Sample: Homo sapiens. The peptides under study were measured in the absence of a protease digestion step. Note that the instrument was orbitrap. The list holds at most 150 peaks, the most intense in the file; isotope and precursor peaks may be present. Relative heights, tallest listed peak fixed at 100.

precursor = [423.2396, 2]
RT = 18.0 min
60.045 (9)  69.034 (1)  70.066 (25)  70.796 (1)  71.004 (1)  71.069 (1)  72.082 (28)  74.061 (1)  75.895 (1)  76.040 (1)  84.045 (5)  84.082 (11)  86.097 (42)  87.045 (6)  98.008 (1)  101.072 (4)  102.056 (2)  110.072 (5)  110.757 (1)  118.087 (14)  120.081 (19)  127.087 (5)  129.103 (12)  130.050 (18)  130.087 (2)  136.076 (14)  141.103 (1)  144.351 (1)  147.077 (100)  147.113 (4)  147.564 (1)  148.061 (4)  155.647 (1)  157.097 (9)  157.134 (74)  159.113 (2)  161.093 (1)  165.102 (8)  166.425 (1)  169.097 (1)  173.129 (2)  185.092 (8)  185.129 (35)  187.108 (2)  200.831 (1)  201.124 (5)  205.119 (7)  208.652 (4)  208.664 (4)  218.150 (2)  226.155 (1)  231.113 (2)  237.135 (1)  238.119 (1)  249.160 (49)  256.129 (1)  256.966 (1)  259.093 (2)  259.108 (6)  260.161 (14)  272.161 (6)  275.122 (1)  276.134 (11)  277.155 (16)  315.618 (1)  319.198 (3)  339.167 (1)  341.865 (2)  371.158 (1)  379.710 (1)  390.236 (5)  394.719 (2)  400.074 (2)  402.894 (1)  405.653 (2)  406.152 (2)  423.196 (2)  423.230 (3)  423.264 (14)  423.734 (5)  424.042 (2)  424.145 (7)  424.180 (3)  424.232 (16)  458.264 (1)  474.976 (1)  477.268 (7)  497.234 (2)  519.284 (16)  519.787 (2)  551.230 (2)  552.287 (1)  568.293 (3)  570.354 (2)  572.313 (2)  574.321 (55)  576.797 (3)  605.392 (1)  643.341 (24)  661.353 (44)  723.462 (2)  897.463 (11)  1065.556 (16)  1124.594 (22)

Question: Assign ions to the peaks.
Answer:
147.113,y1 +K
218.150,y2 +A
319.198,y3 +T
390.236,y4 +A
477.268,y5 +S
574.321,y6 +P
661.353,y7 +S
185.129,b2 +AL
272.161,b3 +S
129.103,y1-H2O
130.087,y1-NH3
201.124,y2-NH3
187.108,y4-NH3 2+
643.341,y7-H2O
157.134,a2
238.119,int(PSA-H2O)
256.129,int(PSA)
60.045,immonium S
70.066,immonium P
74.061,immonium T
84.082,immonium K-NH3
86.097,immonium L/I
71.069,immonium P isotope

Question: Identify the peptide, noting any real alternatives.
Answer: ALSPSATAK (99%)

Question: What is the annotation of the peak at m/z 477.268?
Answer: m/z 477.268 is assigned as y5, that is, the last 5 residues (SATAK), charge 1+.

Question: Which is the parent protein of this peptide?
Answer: Dual specificity protein phosphatase CDC14A (CDC14A, Q9UNH5), residues 451 to 459.

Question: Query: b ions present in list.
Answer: b2 and b3.

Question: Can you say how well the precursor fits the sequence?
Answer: A theoretical m/z of 423.2400 puts the error at -0.9 ppm.